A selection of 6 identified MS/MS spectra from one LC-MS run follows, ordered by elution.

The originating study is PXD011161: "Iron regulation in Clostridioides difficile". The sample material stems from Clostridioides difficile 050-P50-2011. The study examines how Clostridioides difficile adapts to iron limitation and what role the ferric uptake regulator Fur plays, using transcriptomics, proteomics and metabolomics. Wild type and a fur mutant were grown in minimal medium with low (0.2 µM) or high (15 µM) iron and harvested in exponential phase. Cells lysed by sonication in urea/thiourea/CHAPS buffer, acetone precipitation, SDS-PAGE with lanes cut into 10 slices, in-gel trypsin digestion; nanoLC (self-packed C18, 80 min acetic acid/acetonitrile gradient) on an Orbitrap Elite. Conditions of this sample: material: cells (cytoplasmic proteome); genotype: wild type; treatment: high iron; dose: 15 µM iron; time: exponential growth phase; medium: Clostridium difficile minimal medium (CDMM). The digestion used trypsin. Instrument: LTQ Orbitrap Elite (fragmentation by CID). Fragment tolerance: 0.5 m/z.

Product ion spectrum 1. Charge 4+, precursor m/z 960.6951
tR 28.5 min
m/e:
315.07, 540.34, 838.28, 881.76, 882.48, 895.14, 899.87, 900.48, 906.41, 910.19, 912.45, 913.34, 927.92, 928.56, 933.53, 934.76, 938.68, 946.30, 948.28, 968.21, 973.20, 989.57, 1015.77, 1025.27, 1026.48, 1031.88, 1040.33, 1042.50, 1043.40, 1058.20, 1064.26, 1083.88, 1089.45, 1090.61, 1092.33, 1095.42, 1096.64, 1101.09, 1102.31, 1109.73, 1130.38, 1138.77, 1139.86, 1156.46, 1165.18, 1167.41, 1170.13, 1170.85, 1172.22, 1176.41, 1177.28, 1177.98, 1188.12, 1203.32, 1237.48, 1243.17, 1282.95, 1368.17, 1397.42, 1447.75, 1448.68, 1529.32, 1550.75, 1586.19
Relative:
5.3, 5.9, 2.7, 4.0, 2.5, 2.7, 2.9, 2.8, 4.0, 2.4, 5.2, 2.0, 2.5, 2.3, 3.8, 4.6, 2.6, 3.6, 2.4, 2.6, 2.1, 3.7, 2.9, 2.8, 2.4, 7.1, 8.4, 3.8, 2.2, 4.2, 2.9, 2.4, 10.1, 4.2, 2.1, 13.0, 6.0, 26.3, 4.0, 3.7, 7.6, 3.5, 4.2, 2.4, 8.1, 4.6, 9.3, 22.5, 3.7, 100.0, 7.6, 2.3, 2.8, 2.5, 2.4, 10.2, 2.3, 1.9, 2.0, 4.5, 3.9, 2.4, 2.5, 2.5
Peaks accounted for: y3 (315.07); y5 (540.34); b8 (928.56); b9 (1042.50); b17^2+ (989.57); b18^2+ (1040.33); b29^3+ (1101.09); y14-NH3 (1550.75); b31-H2O^3+ (1170.13); b9 M+1 (1043.40)
Possible peptides:
* NNQNTNNQNPNNQQKPETPPTDNKPNETQPQPQA	0.90
Modified residues: none; Intensity explained: 18%; Backbone bonds with an ion: 6 of 33; Residues whose order the peaks leave open: N1-Q8, P10-E17, P19-Q29, P30-Q31, P32-A34

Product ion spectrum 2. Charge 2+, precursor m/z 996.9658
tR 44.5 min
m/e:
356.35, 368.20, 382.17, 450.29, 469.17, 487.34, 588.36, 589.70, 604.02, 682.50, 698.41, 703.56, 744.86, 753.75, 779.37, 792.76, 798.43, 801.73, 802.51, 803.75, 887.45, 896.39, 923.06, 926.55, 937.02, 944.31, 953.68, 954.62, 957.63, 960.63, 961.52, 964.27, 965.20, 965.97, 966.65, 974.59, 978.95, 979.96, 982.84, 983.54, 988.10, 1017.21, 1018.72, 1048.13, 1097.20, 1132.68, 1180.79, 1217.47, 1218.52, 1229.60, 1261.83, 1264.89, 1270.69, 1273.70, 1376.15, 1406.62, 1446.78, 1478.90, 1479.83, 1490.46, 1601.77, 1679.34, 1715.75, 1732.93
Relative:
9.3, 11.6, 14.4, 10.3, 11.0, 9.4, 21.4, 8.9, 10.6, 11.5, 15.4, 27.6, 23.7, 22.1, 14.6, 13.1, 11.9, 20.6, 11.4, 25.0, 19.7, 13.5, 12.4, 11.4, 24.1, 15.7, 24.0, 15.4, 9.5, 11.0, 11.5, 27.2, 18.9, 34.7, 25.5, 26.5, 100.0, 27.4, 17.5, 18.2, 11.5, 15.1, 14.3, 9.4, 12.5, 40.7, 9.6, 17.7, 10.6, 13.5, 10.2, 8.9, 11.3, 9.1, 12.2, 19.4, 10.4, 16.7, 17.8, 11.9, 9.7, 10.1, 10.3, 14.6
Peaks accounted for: y4 (487.34); y5 (588.36); y6 (703.56); y10 (1132.68); y11 (1261.83); y14^2+ (803.75); b15 (1732.93); y3-H2O (356.35); b11-NH3 (1273.70); b14-H2O (1601.77); b15-NH3 (1715.75); prec-H2O^2+ (988.10)
Possible peptides:
* EEEKTDESNEVDTIINK	0.99
Modified residues: none; Intensity explained: 18%; Backbone bonds with an ion: 7 of 16; Residues whose order the peaks leave open: K4-D6, S8-V11, N16-K17

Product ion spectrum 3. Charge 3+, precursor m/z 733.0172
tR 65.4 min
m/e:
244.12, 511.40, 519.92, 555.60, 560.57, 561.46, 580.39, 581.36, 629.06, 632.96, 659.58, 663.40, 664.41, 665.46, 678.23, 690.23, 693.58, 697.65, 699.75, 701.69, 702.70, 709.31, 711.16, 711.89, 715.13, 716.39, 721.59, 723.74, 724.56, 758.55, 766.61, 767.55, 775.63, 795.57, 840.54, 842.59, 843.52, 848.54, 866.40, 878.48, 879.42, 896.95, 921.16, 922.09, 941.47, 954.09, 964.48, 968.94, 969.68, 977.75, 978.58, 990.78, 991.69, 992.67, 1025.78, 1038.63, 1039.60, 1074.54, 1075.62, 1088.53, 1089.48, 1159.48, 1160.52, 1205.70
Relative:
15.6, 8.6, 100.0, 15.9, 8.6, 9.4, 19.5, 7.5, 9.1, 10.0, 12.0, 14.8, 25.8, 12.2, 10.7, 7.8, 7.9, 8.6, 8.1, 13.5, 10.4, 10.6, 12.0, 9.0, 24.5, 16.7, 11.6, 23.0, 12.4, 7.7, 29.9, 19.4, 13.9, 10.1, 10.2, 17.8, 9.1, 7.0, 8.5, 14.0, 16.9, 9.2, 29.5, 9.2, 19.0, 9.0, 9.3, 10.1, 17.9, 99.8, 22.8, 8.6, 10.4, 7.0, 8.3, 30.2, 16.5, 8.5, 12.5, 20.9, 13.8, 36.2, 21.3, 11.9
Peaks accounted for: y2 (244.12); y7 (842.59); y9 (1038.63); y9^2+ (519.92); y10^2+ (555.60); y12^2+ (693.58); y18^2+ (1025.78); b9 (1088.53); b10 (1159.48); b10^2+ (580.39); b16^2+ (921.16); b17^2+ (977.75); y11^2+ or b11^2+ (629.06); y8 or b8 (941.47); y7 M+1 (843.52); y9 M+1 (1039.60); b9 M+1 (1089.48); b10 M+1 (1160.52)
Possible peptides:
* FLSDEGYEFAPVDQNQIPK	0.90
Modified residues: none; Intensity explained: 46%; Backbone bonds with an ion: 7 of 18; Residues whose order the peaks leave open: L2-Y7, E8-F9, P11-V12, D13-Q16, P18-K19

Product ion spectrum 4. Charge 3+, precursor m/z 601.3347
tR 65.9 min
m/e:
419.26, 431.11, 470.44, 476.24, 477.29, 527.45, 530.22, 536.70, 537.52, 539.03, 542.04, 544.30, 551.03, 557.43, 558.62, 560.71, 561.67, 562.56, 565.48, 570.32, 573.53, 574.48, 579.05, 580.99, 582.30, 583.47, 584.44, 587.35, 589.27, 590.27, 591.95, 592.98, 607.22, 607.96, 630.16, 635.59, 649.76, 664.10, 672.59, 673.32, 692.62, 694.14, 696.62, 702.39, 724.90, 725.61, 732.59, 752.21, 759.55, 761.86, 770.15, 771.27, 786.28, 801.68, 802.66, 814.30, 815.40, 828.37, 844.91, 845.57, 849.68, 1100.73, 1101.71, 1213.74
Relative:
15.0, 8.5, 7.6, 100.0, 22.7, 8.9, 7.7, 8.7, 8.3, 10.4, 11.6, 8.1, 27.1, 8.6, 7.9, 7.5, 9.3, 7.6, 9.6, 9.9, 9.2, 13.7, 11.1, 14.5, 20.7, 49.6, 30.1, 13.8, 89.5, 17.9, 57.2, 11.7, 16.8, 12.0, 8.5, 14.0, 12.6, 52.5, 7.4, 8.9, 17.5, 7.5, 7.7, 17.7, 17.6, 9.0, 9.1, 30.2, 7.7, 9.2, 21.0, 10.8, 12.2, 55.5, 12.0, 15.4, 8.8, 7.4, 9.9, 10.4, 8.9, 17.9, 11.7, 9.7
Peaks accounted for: y4 (419.26); y5 (476.24); y6 (589.27); y7 (702.39); y12^2+ (630.16); y14^2+ (752.21); y15^2+ (801.68); y16^2+ (844.91); b5 (544.30); b7 (759.55); b10^2+ (551.03); b11 (1213.74); b12^2+ (664.10); b13^2+ (692.62); b16^2+ (828.37); y5 M+1 (477.29); y6 M+1 (590.27)
Possible peptides:
* LSVDESKIDIILGGSQK	0.99
Modified residues: none; Intensity explained: 44%; Backbone bonds with an ion: 10 of 16; Residues whose order the peaks leave open: D4-E5, S6-K7, I8-I10, G14-Q16

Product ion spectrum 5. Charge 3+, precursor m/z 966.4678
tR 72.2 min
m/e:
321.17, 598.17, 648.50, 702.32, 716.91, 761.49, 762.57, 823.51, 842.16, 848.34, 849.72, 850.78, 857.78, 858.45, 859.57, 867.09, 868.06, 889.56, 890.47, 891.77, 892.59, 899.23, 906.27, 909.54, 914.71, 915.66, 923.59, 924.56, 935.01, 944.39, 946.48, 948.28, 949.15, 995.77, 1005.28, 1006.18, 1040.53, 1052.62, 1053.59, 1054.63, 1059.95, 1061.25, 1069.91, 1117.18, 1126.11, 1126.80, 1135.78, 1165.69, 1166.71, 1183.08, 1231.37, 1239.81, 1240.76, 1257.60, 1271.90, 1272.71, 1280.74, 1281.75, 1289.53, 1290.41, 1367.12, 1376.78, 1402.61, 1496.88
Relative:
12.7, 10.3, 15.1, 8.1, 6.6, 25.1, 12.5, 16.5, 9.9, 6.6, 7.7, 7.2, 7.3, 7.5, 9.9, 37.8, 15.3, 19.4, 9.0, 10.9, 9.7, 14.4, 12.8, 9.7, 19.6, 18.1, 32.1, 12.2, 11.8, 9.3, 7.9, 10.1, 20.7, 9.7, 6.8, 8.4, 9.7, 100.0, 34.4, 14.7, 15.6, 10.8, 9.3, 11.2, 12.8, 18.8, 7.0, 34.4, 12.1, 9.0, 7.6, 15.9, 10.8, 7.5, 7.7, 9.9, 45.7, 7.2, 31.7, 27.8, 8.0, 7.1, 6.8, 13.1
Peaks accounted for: y3 (321.17); y6 (648.50); y7 (761.49); y8 (889.56); y9 (1052.62); y10 (1165.69); b7 (823.51); b12 (1402.61); b12^2+ (702.32); b15^2+ (867.09); b16^2+ (923.59); b17^2+ (1005.28); b20^2+ (1183.08); b21^2+ (1239.81); b22^2+ (1289.53); b16-H2O^2+ (914.71); b24-H2O^2+ (1367.12); y7 M+1 (762.57); y8 M+1 (890.47); y9 M+1 (1053.59); y10 M+1 (1166.71)
Possible peptides:
* KAFDTLM[+15.9949]SQNSYSNEIYQLDLVSSK	0.90
Modified residues: oxidation on M7; Intensity explained: 48%; Backbone bonds with an ion: 10 of 24; Residues whose order the peaks leave open: K1-M7, S8-Y12, S13-E15, S23-K25

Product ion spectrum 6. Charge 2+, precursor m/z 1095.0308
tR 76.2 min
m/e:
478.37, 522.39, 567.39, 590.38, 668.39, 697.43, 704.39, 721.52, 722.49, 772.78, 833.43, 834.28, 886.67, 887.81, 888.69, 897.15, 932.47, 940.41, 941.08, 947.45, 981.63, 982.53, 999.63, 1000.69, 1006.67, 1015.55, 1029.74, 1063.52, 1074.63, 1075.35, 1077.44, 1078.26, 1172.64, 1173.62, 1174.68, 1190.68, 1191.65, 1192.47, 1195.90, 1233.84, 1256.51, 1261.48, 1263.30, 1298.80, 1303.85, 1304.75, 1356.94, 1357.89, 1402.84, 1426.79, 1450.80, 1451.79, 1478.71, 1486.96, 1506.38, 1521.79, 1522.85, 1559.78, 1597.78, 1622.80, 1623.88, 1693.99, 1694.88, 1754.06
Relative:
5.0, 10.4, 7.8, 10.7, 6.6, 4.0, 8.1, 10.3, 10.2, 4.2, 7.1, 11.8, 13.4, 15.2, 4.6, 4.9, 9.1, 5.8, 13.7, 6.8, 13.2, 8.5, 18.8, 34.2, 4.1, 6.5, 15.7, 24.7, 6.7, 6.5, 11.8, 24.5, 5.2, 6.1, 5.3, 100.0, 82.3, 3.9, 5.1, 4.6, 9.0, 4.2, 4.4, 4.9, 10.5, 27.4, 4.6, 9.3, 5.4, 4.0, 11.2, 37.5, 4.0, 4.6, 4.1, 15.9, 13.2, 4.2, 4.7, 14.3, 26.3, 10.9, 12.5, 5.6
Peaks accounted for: y5 (590.38); y6 (704.39); y7 (833.43); y10 (1190.68); y11 (1303.85); y12 (1450.80); y13 (1521.79); y14 (1622.80); y15 (1693.99); y16^2+ (897.15); b6 (567.39); b7 (668.39); b9 (886.67); b10 (999.63); b13 (1356.94); y10-H2O (1172.64); y10-NH3 (1173.62); b5-H2O (478.37); b8-H2O (721.52); b10-H2O (981.63); b10-H2O M+1 (982.53); y10-NH3 M+1 (1174.68); y10 M+1 (1191.65); y13 M+1 (1522.85); y15 M+1 (1694.88)
Possible peptides:
* [-17.0265]-QVVSVATAM[+15.9949]IPFLENDDANR	0.99
Modified residues: cyclisation to pyroglutamate on the N-terminus and oxidation on M9; Intensity explained: 50%; Backbone bonds with an ion: 10 of 19; Residues whose order the peaks leave open: Q1-S4, P11-L13, D16-R20